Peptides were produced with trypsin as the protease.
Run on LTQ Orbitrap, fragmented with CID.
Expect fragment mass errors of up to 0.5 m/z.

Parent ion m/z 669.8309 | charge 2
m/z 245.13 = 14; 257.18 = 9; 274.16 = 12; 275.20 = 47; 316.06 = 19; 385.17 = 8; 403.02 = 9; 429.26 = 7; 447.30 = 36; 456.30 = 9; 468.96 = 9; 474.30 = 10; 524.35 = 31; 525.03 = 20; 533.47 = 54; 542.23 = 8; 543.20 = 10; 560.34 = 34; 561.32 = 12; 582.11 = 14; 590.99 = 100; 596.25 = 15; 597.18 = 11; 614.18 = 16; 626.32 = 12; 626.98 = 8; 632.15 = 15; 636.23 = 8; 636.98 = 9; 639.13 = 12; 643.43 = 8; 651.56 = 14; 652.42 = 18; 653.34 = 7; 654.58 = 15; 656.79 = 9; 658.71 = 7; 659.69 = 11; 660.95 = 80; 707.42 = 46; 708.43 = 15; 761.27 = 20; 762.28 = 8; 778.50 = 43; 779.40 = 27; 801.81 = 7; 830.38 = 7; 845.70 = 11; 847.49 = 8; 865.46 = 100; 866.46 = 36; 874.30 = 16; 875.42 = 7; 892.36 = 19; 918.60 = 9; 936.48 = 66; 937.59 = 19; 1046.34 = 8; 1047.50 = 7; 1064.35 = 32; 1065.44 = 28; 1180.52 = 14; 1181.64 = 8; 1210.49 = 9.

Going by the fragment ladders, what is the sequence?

Precursor m/z 669.8309 at 2+ works out to 1337.647 Da neutral mass.

From a start of water plus a proton (19.018), the y ions read from the C-terminal end:
y2 275.20: +256.18 = tentatively K/Q + K/Q
y4 447.30: +172.10 = a gap that fits A + T, or D + G (order open)
y5 560.34: +113.04 = L/I
y6 707.42: +147.08 = F
y7 778.50: +71.08 = A
y8 865.46: +86.96 = S
y9 936.48: +71.02 = A
y11 1180.52: +244.04 = a gap that fits D + E, or F + P, or L/I + M, or M(+15.99) + P (order open)
Difference between MH+ and the last y ion: 158.13 = a gap that fits A + S, or G + T (order open)

b fragments, read from the N-terminus, starting with one proton (1.007):
b 274.16: +273.15 = a gap that fits S + W (order open)
b 403.02: +128.86 = E
b 474.30: +71.28 = A
b 632.15: +157.85 = a gap that fits A + S, or G + T (order open)
b 892.36: +260.21 = a gap that fits E + M, or F + L/I, or L/I + M(+15.99), or P + Y (order open)
b 1064.35: +171.99 = a gap that fits A + T, or D + G (order open)
Gap between the last b ion and the whole peptide (MH+, less water): 256.29 = tentatively K/Q + K/Q

The complement of y 1180.52 lies 115.02 from b 274.16: D

What the steps support is [gap 158.13]DEASAFL[gap 171.99][gap 256.18]; they leave the rest open. Leu and Ile weigh the same, so both are written L.

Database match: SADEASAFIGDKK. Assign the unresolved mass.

SA weighs 158.069, for the gap of 158.13.
GD weighs 172.048, for the gap of 171.99.
KK weighs 256.190, for the gap of 256.18.
Calculated mass 1337.646 Da; observed 1337.647 Da.

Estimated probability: 0.99
Identified fragments:
y11++: 590.99
y8+: 865.46
parent-H2O++: 660.95
y9+: 936.48
y10++: 533.47
y2+: 275.20
y6+: 707.42
y7+: 778.50
y8+ 13C: 866.46
y4+: 447.30
y5+: 560.34
b11+: 1064.35
b11+ 13C: 1065.44
b8-H2O+: 761.27
y9+ 13C: 937.59
b9+: 892.36
b9-H2O+: 874.30
b7-H2O+: 614.18
b7+: 632.15
y6+ 13C: 708.43
y11+: 1180.52
y12++: 626.32
b3+: 274.16
y5+ 13C: 561.32
b6-H2O+: 543.20
b5+: 474.30
y2-H2O+: 257.18
y9++: 468.96
b4+: 403.02
y5-H2O+: 542.23
y8-H2O+: 847.49
y11+ 13C: 1181.64
b8-H2O+ 13C: 762.28
b4-H2O+: 385.17
b11-H2O+: 1046.34
y4-H2O+: 429.26